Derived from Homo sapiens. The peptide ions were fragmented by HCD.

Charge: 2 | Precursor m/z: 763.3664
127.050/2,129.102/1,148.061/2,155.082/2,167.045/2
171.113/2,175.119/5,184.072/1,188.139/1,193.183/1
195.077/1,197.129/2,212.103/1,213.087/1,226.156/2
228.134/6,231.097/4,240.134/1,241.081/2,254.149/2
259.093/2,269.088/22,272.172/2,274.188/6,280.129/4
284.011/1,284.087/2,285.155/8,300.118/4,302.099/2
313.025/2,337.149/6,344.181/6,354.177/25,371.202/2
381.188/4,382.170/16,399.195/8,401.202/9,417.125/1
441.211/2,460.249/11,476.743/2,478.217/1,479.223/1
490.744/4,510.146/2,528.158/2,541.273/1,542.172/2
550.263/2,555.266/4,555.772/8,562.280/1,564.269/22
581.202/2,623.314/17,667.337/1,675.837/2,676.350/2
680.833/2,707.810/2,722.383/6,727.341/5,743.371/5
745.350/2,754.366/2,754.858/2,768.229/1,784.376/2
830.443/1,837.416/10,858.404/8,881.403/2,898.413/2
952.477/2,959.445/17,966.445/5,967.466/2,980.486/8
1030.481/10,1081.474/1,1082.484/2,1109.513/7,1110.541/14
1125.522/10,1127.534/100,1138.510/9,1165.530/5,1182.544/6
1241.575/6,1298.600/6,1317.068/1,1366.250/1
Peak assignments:
- 148.061: y1+
- 155.082: internal-GP
- 171.113: internal-GL
- 197.129: internal-PV
- 212.103: internal-NP
- 228.134: b3+
- 254.149: internal-GPV
- 285.155: b4+
- 344.181: y3+
- 371.202: a5+
- 381.188: b5-H2O+
- 382.170: b5-NH3+
- 399.195: b5+
- 401.202: y4+
- 479.223: b6-NH3+
- 541.273: internal-PATDR
- 550.263: b7-NH3+
- 555.266: y11-H2O++
- 564.269: y11++
- 680.833: b15-H2O++
- 743.371: y7+
- 754.366: precursor-H2O++
- 754.858: precursor-NH3++
- 858.404: y8+
- 959.445: y9+
- 1030.481: y10+
- 1109.513: y11-H2O+
- 1125.522: b12+
- 1127.534: y11+
- 1165.530: b13-NH3+
- 1182.544: b13+
- 1241.575: y12+
- 1298.600: y13+
Call: GGLGNPATDRGEGPVE (confident, 99%)
Modifications: none | Precursor mass error: +0.9 ppm | Source protein: U5 small nuclear ribonucleoprotein TSSC4 (TSSC4, Q9Y5U2) | Protein positions: 241-256
Likely also present: EEEGDEDVYGEVR [z=2] - y1+ 175.119, b2+ 259.093, y2+ 274.188, y4+ 460.249, y5+ 623.314, y6+ 722.383, y7+ 837.416, y9+ 1081.474